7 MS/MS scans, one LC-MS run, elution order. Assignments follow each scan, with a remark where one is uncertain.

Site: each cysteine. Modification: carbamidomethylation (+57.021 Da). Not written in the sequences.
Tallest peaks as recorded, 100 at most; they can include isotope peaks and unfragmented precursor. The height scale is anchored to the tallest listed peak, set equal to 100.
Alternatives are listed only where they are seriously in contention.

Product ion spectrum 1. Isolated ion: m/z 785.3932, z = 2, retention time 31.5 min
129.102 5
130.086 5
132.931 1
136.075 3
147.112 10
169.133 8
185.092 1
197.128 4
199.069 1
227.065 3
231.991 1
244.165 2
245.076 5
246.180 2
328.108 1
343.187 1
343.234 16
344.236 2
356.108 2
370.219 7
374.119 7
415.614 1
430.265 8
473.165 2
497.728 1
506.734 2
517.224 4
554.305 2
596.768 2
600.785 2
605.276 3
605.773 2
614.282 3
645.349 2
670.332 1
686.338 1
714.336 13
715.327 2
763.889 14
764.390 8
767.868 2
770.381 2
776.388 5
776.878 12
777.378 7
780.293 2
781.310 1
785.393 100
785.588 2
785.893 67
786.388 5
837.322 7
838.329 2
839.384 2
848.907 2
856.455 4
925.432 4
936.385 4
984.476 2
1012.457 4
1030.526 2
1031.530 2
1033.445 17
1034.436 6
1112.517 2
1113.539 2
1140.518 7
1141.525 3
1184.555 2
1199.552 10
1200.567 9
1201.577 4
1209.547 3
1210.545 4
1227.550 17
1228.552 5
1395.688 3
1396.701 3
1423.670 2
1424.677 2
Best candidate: [Carbamyl]-GLRPSCPNSQSPVK
Estimated probability: 70%
Other candidates: other 30%
Observed mass: 1568.772 Da
Assignments: 129.102 -> y1-H2O, 130.086 -> y1-NH3, 147.112 -> y1, 169.133 -> internal PV-CO, 185.092 -> internal PS, 197.128 -> internal PV, 246.180 -> y2, 343.234 -> y3, 344.236 -> y3 M+1, 370.219 -> b3, 430.265 -> y4, 497.728 -> b9-H2O(2+), 506.734 -> b9(2+), 554.305 -> b5, 600.785 -> y11(2+), 605.276 -> b11-H2O(2+), 605.773 -> b11-H2O(2+) M+1, 614.282 -> b11(2+), 645.349 -> y6, 686.338 -> a6, 714.336 -> b6, 776.388 -> parent-H2O(2+), 776.878 -> parent-NH3(2+), 777.378 -> parent-NH3(2+) M+1, 785.393 -> parent(2+), 785.893 -> parent(2+) M+1, 786.388 -> parent(2+) M+2, 856.455 -> y8, 925.432 -> b8, 1012.457 -> b9, 1112.517 -> a10, 1140.518 -> b10, 1141.525 -> b10 M+1, 1199.552 -> a11, 1209.547 -> b11-H2O, 1210.545 -> b11-H2O M+1, 1227.550 -> b11, 1228.552 -> b11 M+1, 1423.670 -> b13, 1424.677 -> b13 M+1

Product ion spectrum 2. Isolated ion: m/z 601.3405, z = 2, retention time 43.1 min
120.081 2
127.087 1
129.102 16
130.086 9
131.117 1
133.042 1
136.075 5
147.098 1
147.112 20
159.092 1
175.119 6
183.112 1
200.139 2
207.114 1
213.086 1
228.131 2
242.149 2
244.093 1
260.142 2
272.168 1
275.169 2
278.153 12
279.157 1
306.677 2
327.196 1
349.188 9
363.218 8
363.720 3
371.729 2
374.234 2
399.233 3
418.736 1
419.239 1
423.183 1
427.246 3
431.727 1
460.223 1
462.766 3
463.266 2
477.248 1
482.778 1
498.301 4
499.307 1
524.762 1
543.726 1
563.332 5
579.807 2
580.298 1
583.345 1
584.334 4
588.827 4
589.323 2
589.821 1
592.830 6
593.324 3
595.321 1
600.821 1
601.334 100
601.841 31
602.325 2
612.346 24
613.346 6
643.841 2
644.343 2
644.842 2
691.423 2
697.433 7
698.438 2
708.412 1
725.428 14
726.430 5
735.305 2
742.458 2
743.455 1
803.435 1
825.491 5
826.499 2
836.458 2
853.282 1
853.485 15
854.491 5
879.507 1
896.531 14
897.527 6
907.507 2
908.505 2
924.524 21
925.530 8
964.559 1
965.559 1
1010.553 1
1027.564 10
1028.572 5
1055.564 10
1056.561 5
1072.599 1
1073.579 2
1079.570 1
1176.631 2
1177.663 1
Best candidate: RLEVNLQAMK
Estimated probability: 99%
Other candidates: none
Mods: none | Precursor mass error: +1.3 ppm | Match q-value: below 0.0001 | Observed mass: 1200.666 Da
Assignments: 129.102 -> y1-H2O, 130.086 -> y1-NH3, 147.112 -> y1, 200.139 -> internal NL-CO, 228.131 -> internal NL, 242.149 -> internal LQ, 260.142 -> y2-H2O, 278.153 -> y2, 279.157 -> y2 M+1, 306.677 -> b5(2+), 349.188 -> y3, 363.218 -> b6(2+), 363.720 -> b6(2+) M+1, 399.233 -> b3, 418.736 -> b7-NH3(2+), 419.239 -> b7-NH3(2+) M+1, 427.246 -> b7(2+), 460.223 -> y4-NH3, 462.766 -> b8(2+), 463.266 -> b8(2+) M+1, 477.248 -> y4, 498.301 -> b4, 499.307 -> b4 M+1, 592.830 -> parent-NH3(2+), 595.321 -> b5-NH3, 601.334 -> parent(2+), 601.841 -> parent(2+) M+1, 612.346 -> b5, 613.346 -> b5 M+1, 697.433 -> a6, 698.438 -> a6 M+1, 725.428 -> b6, 726.430 -> b6 M+1, 803.435 -> y7, 825.491 -> a7, 826.499 -> a7 M+1, 836.458 -> b7-NH3, 853.485 -> b7, 854.491 -> b7 M+1, 896.531 -> a8, 897.527 -> a8 M+1, 924.524 -> b8, 925.530 -> b8 M+1, 1027.564 -> y9-H2O, 1028.572 -> y9-H2O M+1, 1055.564 -> b9, 1056.561 -> b9 M+1

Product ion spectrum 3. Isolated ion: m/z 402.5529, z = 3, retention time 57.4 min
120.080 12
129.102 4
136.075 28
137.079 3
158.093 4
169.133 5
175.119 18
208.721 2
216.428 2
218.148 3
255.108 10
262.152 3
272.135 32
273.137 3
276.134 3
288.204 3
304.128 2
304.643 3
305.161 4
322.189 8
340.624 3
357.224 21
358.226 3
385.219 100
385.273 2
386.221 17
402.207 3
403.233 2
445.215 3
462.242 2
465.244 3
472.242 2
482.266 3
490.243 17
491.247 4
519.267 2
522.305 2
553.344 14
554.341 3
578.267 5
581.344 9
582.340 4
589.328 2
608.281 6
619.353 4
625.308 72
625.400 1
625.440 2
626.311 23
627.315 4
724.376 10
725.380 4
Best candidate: DRIPVYS[Dehydrated]AFR
Estimated probability: 90%
Other candidates: none
Mods: dehydration on S7 | Precursor mass error: +1.3 ppm | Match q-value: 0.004 | Observed mass: 1204.637 Da
Assignments: 120.080 -> F immonium, 136.075 -> Y immonium, 137.079 -> Y immonium M+1, 158.093 -> y1-NH3, 175.119 -> y1, 255.108 -> b2-NH3, 272.135 -> b2, 273.137 -> b2 M+1, 304.128 -> internal YS[Dehydrated]A, 304.643 -> y5-NH3(2+), 305.161 -> y2-NH3, 322.189 -> y2, 357.224 -> a3, 358.226 -> a3 M+1, 385.219 -> b3, 386.221 -> b3 M+1, 445.215 -> y4-NH3, 462.242 -> y4, 465.244 -> b4-NH3, 482.266 -> b4, 553.344 -> a5, 581.344 -> b5, 608.281 -> y5-NH3, 625.308 -> y5, 626.311 -> y5 M+1, 627.315 -> y5 M+2, 724.376 -> y6, 725.380 -> y6 M+1

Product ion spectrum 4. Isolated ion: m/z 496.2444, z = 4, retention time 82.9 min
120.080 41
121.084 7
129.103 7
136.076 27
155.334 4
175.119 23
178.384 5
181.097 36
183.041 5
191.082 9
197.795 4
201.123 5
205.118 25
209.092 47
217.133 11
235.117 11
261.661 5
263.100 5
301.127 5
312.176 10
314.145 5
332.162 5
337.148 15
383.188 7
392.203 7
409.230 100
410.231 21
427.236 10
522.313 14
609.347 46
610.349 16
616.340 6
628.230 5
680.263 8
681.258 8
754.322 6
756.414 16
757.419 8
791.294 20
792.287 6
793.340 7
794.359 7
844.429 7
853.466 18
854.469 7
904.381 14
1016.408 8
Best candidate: [Glu->pyro-Glu]-EPQDTYHYLPFSLPHR
Estimated probability: 70%
Other candidates: other 30%
Observed mass: 1980.948 Da
Assignments: 120.080 -> F immonium, 121.084 -> F immonium M+1, 136.076 -> Y immonium, 175.119 -> y1, 181.097 -> a2, 191.082 -> b2-H2O, 201.123 -> internal SL, 205.118 -> y3(2+), 209.092 -> b2, 235.117 -> internal PH, 261.661 -> y4(2+), 301.127 -> internal YH, 312.176 -> y2, 332.162 -> internal PFS, 337.148 -> b3, 392.203 -> y3-NH3, 409.230 -> y3, 410.231 -> y3 M+1, 427.236 -> y7(2+), 522.313 -> y4, 609.347 -> y5, 610.349 -> y5 M+1, 756.414 -> y6, 757.419 -> y6 M+1, 853.466 -> y7, 854.469 -> y7 M+1, 1016.408 -> b8

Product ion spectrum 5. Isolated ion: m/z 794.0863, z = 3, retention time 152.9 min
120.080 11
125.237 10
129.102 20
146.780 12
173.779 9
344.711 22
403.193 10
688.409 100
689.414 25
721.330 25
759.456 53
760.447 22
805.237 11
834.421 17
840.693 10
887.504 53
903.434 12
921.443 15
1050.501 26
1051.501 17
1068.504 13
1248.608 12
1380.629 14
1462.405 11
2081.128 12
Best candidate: [Carbamyl]-ITYYHLSFPTNIQAPAVVFR
Estimated probability: 35%
Other candidates: other 65%
Observed mass: 2379.237 Da
Assignments: 120.080 -> F immonium, 129.102 -> a1, 344.711 -> y6(2+), 403.193 -> b3-H2O, 688.409 -> y6, 689.414 -> y6 M+1, 721.330 -> b5, 759.456 -> y7, 834.421 -> b6, 887.504 -> y8, 903.434 -> b7-H2O, 921.443 -> b7, 1050.501 -> b8-H2O, 1051.501 -> b8-H2O M+1, 1068.504 -> b8, 1248.608 -> b10-H2O, 1380.629 -> b11

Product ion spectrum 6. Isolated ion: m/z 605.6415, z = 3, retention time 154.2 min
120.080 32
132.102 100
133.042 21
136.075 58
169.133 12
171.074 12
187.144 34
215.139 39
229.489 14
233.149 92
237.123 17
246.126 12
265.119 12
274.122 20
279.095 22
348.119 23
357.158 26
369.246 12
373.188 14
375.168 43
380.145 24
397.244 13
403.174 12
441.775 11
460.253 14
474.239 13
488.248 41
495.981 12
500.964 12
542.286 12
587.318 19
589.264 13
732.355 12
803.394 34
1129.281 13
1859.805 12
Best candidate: LTCLVTDLTTYDSVTI
Estimated probability: 90%
Other candidates: none
Mods: only the fixed ones | Precursor mass error: +0.4 ppm | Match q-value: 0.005 | Observed mass: 1813.903 Da
Assignments: 132.102 -> y1, 133.042 -> C(cam) immonium, 136.075 -> Y immonium, 187.144 -> a2, 215.139 -> b2, 233.149 -> y2, 237.123 -> internal TY-CO, 246.126 -> internal CL-CO, 265.119 -> internal TY, 274.122 -> internal CL, 279.095 -> internal YD, 357.158 -> b3-H2O, 373.188 -> internal CLV, 375.168 -> b3, 380.145 -> internal TYD, 474.239 -> internal TCLV, 488.248 -> b4, 587.318 -> b5, 803.394 -> b7

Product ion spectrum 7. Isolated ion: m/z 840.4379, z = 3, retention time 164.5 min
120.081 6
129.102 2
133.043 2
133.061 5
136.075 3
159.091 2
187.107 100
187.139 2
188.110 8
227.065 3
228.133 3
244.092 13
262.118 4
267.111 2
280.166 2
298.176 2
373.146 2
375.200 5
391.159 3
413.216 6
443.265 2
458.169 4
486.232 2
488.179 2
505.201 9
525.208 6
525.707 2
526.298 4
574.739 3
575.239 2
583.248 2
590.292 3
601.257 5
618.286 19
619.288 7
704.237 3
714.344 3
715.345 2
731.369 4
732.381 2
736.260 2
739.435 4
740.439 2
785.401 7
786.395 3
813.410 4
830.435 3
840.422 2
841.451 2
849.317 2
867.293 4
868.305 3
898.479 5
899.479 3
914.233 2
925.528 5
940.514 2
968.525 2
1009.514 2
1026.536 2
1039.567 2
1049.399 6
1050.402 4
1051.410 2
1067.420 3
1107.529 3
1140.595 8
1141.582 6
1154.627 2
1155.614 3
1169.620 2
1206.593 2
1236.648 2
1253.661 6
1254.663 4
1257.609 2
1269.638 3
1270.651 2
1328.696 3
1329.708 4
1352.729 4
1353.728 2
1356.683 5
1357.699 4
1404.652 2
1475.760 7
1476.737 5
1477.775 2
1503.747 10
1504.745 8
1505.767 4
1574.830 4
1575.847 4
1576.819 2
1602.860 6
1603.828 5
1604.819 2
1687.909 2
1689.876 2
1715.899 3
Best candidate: DQFNLIVFSTEATQWRPSLVPA
Estimated probability: 99%
Other candidates: none
Mods: none | Precursor mass error: +2.5 ppm | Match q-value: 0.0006 | Observed mass: 2518.292 Da
Assignments: 120.081 -> F immonium, 159.091 -> W immonium, 187.107 -> y2, 188.110 -> y2 M+1, 227.065 -> b2-NH3, 228.133 -> internal NL, 244.092 -> b2, 262.118 -> internal FN, 280.166 -> internal PSL-H2O, 298.176 -> internal PSL, 373.146 -> b3-H2O, 375.200 -> internal FNL, 391.159 -> b3, 488.179 -> b4-NH3, 505.201 -> b4, 590.292 -> a5, 601.257 -> b5-NH3, 618.286 -> b5, 619.288 -> b5 M+1, 714.344 -> b6-NH3, 715.345 -> b6-NH3 M+1, 731.369 -> b6, 739.435 -> y7, 740.439 -> y7 M+1, 813.410 -> b7-NH3, 830.435 -> b7, 925.528 -> y8, 1154.627 -> y10, 1689.876 -> y15

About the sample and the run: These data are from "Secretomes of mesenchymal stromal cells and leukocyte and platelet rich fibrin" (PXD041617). The sample was taken from Homo sapiens. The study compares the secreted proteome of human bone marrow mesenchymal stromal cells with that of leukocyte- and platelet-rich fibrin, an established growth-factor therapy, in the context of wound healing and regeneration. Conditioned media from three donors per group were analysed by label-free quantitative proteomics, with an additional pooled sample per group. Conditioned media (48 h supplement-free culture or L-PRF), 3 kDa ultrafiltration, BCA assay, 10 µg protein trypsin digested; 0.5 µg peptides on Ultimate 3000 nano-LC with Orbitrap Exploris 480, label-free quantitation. Sample conditions: material: L-PRF conditioned medium; extract: conditioned medium, 3 kDa ultrafiltration. Protease used: trypsin. The experiment used HCD for fragmentation.